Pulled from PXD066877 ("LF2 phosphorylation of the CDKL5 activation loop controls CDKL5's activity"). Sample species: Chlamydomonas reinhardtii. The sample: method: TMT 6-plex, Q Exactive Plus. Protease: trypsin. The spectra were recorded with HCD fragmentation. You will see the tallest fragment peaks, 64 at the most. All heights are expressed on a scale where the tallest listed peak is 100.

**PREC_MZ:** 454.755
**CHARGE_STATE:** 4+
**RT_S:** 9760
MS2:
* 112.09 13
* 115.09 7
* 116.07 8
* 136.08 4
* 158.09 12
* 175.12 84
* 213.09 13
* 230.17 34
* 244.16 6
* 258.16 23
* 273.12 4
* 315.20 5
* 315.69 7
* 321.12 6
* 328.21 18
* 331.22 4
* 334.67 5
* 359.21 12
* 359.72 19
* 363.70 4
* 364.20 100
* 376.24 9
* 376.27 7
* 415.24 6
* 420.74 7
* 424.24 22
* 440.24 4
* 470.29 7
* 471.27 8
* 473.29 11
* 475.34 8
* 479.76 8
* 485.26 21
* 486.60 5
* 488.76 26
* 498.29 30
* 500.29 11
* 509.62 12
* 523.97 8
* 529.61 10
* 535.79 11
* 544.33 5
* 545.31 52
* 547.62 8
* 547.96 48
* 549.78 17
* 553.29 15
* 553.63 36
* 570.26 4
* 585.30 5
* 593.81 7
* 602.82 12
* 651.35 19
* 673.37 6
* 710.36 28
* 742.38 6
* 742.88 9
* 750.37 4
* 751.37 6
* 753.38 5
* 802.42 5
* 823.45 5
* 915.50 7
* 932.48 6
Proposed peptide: [TMT6plex]-ERPDLEEAK[TMT6plex]DR 0.99
Formula: C71[13C]8H132N20[15N]2O26
Calculated monoisotopic mass: 1814.9892 Da
Bond coverage: 10 of 10
Precursor neutral mass: 1814.991 Da
Order not fixed by the main ion series: none
Peak identities: b4 2+ 364.20; y1 175.12; y7 2+ 545.31; b10 3+ 547.96; cleaved tag 230.17; b2-NH3 498.29; b4-NH3 710.36; y6 2+ 488.76; b2 2+ 258.16; y5 2+ 424.24; b6 2+ 485.26; y4 2+ 359.72; y9 2+ 651.35; b7 2+ 549.78; internal PD 213.09; Imm-R-NH3 112.09; y1-NH3 158.09; b1 359.21; y8 2+ 602.82; b9 3+ 509.62; internal K[TMT6plex]D 473.29; y6-H2O 2+ 479.76; y3-NH3 2+ 315.69; y8-H2O 2+ 593.81; b5 2+ 420.74; y5-H2O 2+ 415.24; internal EAK[TMT6plex]D 673.37; y10 3+ 486.60; b8 2+ 585.30; internal AK[TMT6plex]D 544.33; b5-NH3 823.45; y3-H2O 2+ 315.20; a1 331.22; y2-NH3 273.12